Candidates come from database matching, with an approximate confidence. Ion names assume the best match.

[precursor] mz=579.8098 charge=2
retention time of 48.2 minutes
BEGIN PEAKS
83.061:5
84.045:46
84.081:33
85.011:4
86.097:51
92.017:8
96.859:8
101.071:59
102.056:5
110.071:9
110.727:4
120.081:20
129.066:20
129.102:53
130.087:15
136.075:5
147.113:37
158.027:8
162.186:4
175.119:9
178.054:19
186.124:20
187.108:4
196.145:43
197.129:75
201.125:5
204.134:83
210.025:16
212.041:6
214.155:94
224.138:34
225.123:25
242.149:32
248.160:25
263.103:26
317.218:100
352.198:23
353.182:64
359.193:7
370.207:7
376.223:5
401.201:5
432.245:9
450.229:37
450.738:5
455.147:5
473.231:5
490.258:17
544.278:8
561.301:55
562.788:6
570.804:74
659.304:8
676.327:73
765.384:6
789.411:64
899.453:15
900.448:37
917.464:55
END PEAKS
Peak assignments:
* 147.11 = y1
* 248.16 = y2
* 376.22 = y3
* 490.26 = y4
* 561.30 = y5
* 676.33 = y6
* 789.41 = y7
* 917.46 = y8
* 242.15 = b2
* 370.21 = b3
* 129.10 = y1-H2O
* 130.09 = y1-NH3
* 359.19 = y3-NH3
* 473.23 = y4-NH3
* 544.28 = y5-NH3
* 659.30 = y6-NH3
* 899.45 = y8-H2O
* 900.45 = y8-NH3
* 450.23 = y8-H2O^2
* 224.14 = b2-H2O
* 225.12 = b2-NH3
* 352.20 = b3-H2O
* 353.18 = b3-NH3
* 765.38 = b7-H2O
* 101.07 = a1
* 214.16 = a2
* 570.80 = parent-H2O^2
* 84.05 = immonium Q-NH3
* 84.08 = immonium K-NH3
* 86.10 = immonium L/I
Sequence: QIQLDANQTK
Reliability: confident, 99%
PTMs: none; Chemical formula: C48H83N15O18; Monoisotopic mass: 1157.6041 Da; Precursor error: +0.9 ppm; Explained intensity: 67%; Bond coverage: 8 of 9; Neutral mass: 1157.605 Da

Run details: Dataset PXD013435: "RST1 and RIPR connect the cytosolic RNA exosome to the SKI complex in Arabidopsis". The origin of the sample is Arabidopsis thaliana. Recorded for this sample: strain: Col-0; material: flower buds. Enzyme used for proteolysis: trypsin. The experiment used Q Exactive as its mass spectrometer.